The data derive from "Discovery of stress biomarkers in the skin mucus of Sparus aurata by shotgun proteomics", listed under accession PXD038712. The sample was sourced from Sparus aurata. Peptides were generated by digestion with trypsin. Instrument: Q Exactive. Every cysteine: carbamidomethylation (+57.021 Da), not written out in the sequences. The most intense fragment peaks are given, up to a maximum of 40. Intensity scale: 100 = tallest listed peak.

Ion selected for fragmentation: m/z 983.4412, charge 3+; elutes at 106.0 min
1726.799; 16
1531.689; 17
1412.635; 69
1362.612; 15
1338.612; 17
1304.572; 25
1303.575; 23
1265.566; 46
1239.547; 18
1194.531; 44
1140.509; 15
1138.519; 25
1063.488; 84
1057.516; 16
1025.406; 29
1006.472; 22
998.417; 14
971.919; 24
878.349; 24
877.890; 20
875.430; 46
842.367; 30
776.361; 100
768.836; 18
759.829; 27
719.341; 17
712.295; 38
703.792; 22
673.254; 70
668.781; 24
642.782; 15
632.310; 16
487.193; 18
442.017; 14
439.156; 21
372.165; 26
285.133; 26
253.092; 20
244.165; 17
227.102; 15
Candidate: FSHDADPEVSHNSIFAMGMVGSGTNNAR
Conf.: confident
Modified residues: none | Precursor mass error: +1.4 ppm | Matched intensity: 74% | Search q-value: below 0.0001 | Species: Sparus aurata | Neutral mass: 2947.302 Da | Order not shown by the fragments: F1-H3, A5-D6, P7-V9, S10-H11, G23-R28
Peaks accounted for:
mz,ion
227.102,int(PE)
253.092,int(HD)
372.165,b3
439.156,int(HDAD)
487.193,b4
632.310,y6
668.781,b12++
673.254,b6
712.295,b13++
719.341,y7
759.829,b14-H2O++
768.836,b14++
776.361,y8
842.367,b15++
875.430,y9
877.890,b16++
971.919,b18++
998.417,b9
1006.472,y10
1063.488,y11
1138.519,y22++
1194.531,y12
1265.566,y13
1412.635,y14
1726.799,y17